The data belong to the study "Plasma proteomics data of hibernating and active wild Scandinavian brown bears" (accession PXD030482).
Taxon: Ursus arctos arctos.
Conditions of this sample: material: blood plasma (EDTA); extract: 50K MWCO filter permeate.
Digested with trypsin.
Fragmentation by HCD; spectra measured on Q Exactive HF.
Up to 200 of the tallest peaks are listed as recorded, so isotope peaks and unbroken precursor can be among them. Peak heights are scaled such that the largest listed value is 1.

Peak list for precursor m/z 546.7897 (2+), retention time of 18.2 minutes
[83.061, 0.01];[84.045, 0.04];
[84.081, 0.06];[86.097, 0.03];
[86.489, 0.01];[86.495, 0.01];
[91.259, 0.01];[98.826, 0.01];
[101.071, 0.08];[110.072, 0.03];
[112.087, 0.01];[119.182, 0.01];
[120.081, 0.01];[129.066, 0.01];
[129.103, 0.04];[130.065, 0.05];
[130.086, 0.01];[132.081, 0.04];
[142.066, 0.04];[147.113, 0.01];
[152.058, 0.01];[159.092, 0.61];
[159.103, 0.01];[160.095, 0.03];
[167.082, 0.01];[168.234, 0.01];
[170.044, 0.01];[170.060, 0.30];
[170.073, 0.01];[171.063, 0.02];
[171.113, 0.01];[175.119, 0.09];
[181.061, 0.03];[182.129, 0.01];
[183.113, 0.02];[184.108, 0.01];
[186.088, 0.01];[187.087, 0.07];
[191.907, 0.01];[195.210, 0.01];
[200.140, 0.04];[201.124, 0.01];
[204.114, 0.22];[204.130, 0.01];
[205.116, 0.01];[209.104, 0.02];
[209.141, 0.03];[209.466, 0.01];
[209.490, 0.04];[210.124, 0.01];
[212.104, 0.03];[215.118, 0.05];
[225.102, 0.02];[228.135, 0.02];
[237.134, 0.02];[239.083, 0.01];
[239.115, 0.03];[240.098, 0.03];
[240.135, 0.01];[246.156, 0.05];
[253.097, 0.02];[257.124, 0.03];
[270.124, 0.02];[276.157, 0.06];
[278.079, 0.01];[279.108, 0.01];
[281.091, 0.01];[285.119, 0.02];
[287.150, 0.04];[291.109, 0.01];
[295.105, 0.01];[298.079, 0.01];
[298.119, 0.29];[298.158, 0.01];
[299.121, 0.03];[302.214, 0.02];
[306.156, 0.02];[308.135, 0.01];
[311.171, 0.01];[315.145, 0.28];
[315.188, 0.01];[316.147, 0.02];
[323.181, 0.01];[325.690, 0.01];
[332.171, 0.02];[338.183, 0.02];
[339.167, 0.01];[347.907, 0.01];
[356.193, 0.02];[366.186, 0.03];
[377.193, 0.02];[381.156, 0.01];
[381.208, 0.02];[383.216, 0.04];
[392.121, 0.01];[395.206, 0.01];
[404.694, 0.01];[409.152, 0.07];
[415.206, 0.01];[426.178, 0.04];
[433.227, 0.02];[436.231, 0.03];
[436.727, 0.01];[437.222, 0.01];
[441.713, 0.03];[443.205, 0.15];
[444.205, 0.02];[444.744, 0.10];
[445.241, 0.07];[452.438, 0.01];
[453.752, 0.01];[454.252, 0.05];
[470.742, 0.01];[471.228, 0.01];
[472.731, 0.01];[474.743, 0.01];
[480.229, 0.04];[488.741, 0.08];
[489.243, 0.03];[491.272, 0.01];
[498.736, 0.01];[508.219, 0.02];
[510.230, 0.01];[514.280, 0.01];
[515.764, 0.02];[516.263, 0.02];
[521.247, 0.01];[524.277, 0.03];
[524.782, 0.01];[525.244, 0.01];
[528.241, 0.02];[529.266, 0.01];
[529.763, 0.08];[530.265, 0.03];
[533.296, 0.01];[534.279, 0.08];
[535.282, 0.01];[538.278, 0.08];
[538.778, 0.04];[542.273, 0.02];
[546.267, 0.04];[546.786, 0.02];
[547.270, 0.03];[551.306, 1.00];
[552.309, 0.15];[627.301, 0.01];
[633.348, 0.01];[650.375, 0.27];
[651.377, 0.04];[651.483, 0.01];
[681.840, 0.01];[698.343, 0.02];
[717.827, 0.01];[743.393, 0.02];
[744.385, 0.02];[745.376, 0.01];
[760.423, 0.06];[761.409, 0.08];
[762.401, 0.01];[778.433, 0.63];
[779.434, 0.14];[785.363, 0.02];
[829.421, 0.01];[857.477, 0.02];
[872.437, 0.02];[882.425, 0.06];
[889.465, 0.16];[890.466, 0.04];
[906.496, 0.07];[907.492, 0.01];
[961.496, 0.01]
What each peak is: y1+ +R = 175.119, y2+ +A = 246.156, y3+ +H = 383.216, y4+ +A = 454.252, y5+ +P = 551.306, y5++ = 276.157, y6+ +V = 650.375, y6++ = 325.690, y7+ +Q = 778.433, y8+ +Q = 906.496, y8++ = 453.752, b2+ +WQ = 315.145, b3+ +Q = 443.205, b4+ +V = 542.273, y3-NH3+ = 366.186, y4-NH3+ = 437.222, y5-NH3+ = 534.279, y6-NH3+ = 633.348, y7-NH3+ = 761.409, y7-NH3++ = 381.208, y8-NH3+ = 889.465, b2-NH3+ = 298.119, b3-NH3+ = 426.178, b4-NH3+ = 525.244, a2+ = 287.150, a3+ = 415.206, a4+ = 514.280, parent-NH3++ = 538.278, parent++ = 546.786, internal QV-CO = 200.140, internal AH = 209.104, internal QV = 228.135, internal QQ = 257.124, internal PAH = 306.156, internal QQV = 356.193, internal PAHA = 377.193, imm(Q-NH3) = 84.045, imm(Q) = 101.071, imm(H) = 110.072, imm(R-NH3) = 112.087, imm(W) = 159.092, imm(W) isotope = 160.095, b2-NH3+ isotope = 299.121, b2+ isotope = 316.147, b3+ isotope = 444.205, y5-NH3+ isotope = 535.282, parent-NH3++ isotope = 538.778, y5+ isotope = 552.309, y6+ isotope = 651.377, y7+ isotope = 779.434, y8-NH3+ isotope = 890.466, y8+ isotope = 907.492
Peptide: WQQVPAHAR (prob. 0.99)
PTMs: none
Theoretical neutral mass: 1091.5625 Da
Explained intensity: 64%
Measured neutral mass: 1091.565 Da
Residues whose order the peaks leave open: none